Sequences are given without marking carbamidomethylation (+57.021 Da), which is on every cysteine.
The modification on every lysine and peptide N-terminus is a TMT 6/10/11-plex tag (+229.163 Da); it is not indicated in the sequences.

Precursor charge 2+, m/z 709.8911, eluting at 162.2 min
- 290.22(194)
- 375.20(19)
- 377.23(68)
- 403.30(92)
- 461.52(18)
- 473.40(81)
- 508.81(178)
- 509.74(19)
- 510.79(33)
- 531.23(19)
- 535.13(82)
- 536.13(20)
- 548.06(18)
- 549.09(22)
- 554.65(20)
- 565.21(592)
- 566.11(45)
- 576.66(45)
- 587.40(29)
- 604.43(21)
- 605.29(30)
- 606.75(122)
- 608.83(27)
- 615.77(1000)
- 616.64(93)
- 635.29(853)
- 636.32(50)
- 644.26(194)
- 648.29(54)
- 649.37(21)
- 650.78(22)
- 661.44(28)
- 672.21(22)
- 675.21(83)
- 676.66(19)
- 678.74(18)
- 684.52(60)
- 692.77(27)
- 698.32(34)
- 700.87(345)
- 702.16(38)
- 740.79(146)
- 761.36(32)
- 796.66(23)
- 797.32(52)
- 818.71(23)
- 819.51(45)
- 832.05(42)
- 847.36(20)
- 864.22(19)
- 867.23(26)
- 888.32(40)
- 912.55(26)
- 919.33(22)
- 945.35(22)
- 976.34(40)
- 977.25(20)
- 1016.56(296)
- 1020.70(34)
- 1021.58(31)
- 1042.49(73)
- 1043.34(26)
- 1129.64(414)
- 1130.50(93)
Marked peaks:
- 290.22: y3 +TGL
- 403.30: y4 +I
- 1042.49: y11
- 377.23: b1 +F
- 587.40: b3 +PL
- 1016.56: b8
- 1129.64: b9 +I
- 684.52: b4-18
- 700.87: parent-18^2
- 1043.34: y11+i
- 1130.50: b9+i
Candidate: FPLDDAGAITGL, secure
Modified residues: only the fixed ones
Chemical formula: C62[13C]4H104N13[15N]O20
Calculated monoisotopic mass: 1417.7656 Da
Bonds covered: 4 of 11
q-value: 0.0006
Taxon: Paratrimastix pyriformis
Neutral mass: 1417.768 Da
Order taken from the database: P2-L3, D4-A8, T10-L12

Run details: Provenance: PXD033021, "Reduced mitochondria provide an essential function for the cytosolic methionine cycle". Source organism: Paratrimastix pyriformis. Conditions of this sample: material: cells; tmt channels: differential centrifugation subcellular fractions (LOPIT). Proteins were proteolysed with trypsin. MS instrument: Orbitrap Fusion | fragmentation: CID. Fragment masses are of low resolution, good to about 0.5 m/z.